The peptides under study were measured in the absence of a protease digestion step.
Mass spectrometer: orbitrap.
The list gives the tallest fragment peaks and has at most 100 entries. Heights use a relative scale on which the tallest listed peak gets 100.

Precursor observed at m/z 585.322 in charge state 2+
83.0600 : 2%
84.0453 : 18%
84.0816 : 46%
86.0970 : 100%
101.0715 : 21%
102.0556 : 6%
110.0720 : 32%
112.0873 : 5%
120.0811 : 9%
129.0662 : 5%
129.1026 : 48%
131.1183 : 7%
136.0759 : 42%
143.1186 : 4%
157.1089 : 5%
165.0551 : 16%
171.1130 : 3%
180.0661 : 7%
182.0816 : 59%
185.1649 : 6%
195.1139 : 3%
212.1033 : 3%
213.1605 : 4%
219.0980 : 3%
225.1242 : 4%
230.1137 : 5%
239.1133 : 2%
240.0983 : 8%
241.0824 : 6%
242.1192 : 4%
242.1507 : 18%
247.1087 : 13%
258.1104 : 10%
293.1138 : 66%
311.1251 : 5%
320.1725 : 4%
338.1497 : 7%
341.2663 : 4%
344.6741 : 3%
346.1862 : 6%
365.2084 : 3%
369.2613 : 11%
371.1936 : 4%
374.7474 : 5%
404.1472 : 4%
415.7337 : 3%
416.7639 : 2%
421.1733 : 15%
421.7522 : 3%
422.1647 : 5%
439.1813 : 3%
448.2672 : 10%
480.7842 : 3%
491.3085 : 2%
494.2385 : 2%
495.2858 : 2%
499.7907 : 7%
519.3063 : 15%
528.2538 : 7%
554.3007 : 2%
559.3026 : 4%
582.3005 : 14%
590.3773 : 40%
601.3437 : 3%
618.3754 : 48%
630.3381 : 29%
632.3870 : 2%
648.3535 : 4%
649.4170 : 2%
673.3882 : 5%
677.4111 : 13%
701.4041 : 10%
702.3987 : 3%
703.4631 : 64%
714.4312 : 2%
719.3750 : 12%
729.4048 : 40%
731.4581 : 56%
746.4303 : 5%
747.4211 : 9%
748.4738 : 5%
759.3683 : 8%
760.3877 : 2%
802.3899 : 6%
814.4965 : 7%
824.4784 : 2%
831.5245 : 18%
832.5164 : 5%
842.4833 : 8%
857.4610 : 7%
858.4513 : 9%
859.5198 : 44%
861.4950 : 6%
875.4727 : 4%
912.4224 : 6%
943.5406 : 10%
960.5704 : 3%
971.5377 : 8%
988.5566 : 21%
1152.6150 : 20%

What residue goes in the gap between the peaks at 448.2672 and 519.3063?
Gap 71.0391: alanine (A), residue mass 71.0371.

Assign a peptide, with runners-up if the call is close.
RYKAVLQEY
Confidence in the match: 99%

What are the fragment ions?
84.05,E-H2O immonium
84.08,K-NH3 immonium
86.10,L/I immonium
101.07,Q immonium
102.06,E immonium
112.09,R-NH3 immonium
136.08,Y immonium
182.08,y1
293.11,y2-H2O
311.13,y2
320.17,b2
371.19,int LQE
421.17,y3-H2O
421.75,b7-NH3²⁺
439.18,y3
448.27,b3
491.31,a4
519.31,b4
590.38,a5
601.34,b5-NH3
618.38,b5
703.46,a6
714.43,b6-NH3
731.46,b6
831.52,a7
842.48,b7-NH3
859.52,b7
960.57,a8
971.54,b8-NH3
988.56,b8

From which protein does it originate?
E3 ubiquitin-protein ligase TRIM32 (TRIM32, Q13049), residues 180 to 188.

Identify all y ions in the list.
y1, y2 and y3.